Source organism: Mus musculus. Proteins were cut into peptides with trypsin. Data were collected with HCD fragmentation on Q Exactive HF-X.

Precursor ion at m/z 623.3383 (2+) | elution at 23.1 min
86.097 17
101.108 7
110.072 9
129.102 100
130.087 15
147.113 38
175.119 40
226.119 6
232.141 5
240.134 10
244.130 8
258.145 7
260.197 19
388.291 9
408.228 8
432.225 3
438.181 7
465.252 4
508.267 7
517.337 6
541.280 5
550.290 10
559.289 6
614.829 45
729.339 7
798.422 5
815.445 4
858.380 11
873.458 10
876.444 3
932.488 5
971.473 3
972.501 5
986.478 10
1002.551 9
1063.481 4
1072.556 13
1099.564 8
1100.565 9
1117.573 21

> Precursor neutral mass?
That works out to 1244.662 Da: (m/z − 1.00728) × 2.

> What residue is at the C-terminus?
K = lysine.

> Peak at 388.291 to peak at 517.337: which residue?
They sit 129.046 apart, and that matches glutamate (E) (residue mass 129.043).

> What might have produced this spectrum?
KDENEIEKLK (0.99)

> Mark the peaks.
129.102 y1-H2O; 614.829 precursor-NH3++; 147.113 y1; 1117.573 y9; 260.197 y2; 86.097 L/I immonium; 130.087 y1-NH3; 858.380 b7; 240.134 internal-EK-H2O; 550.290 b9++; 986.478 b8; 388.291 y3; 1002.551 y8; 1100.565 b9 M+1; 1099.564 b9; 244.130 b2; 101.108 a1; 729.339 b6; 258.145 internal-EK; 226.119 b2-H2O; 517.337 y4; 559.289 y9++; 541.280 b9-H2O++

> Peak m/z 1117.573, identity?
The m/z 1117.573 peak is y9, meaning the last 9 residues (DENEIEKLK), charge 1+.